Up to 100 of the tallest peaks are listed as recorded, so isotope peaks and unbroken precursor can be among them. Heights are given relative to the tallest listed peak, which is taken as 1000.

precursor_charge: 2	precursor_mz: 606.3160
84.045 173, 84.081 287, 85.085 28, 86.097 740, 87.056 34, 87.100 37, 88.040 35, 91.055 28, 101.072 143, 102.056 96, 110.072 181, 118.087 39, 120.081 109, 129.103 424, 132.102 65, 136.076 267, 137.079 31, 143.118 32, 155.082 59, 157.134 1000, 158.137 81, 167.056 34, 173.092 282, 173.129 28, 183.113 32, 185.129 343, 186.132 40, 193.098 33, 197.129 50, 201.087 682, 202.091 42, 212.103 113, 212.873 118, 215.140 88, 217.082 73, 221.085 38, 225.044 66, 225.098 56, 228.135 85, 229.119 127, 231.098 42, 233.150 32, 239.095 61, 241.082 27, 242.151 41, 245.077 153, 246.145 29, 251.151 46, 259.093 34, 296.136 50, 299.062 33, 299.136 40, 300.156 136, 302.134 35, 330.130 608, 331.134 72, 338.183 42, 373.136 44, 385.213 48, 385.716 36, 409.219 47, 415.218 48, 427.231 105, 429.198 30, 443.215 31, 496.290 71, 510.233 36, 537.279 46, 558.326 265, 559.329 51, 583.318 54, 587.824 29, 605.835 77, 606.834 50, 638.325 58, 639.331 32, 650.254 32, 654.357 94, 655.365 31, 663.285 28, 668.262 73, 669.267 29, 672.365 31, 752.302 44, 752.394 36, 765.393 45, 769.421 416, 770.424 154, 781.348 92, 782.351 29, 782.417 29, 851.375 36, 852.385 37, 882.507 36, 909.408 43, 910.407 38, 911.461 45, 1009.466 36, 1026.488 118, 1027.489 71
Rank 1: AEEIPNPSNKL (confidence 90%)
Chemical formula: C52H86N14O19; Matched intensity: 45%; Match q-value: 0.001; Source protein: Importin-13 (IPO13, O94829); Residues: 625-635; Taxon: Homo sapiens; Stretches of unproven order: A1-E2, P7-K10
Peak annotations:
* 132.102 = y1
* 558.326 = y5
* 672.365 = y6
* 769.421 = y7
* 385.213 = y7++
* 882.507 = y8
* 201.087 = b2
* 330.130 = b3
* 443.215 = b4
* 654.357 = y6-H2O
* 752.394 = y7-NH3
* 173.092 = a2
* 302.134 = a3
* 415.218 = a4
* 299.136 = internal NPS
* 427.231 = internal PSNK
* 510.233 = internal PNPSN
* 638.325 = internal PNPSNK
* 84.045 = imm(E-H2O)
* 84.081 = imm(K-NH3)
* 86.097 = imm(L/I)
* 87.056 = imm(N)
* 102.056 = imm(E)
* 85.085 = imm(K-NH3) 13C
* 87.100 = imm(L/I) 13C
* 202.091 = b2 13C
* 331.134 = b3 13C
* 385.716 = y7++ 13C
* 559.329 = y5 13C
* 639.331 = internal PNPSNK 13C
* 655.365 = y6-H2O 13C
* 770.424 = y7 13C

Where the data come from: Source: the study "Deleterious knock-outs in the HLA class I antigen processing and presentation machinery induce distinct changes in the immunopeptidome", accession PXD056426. Sample species: Homo sapiens. Sample conditions: strain: HAP1; material: cultured cells; extract: HLA class I immunopeptides (W6/32 immunoprecipitation). The peptides under study were measured in the absence of a protease digestion step. Spectra were acquired by HCD fragmentation; the instrument was Q Exactive HF.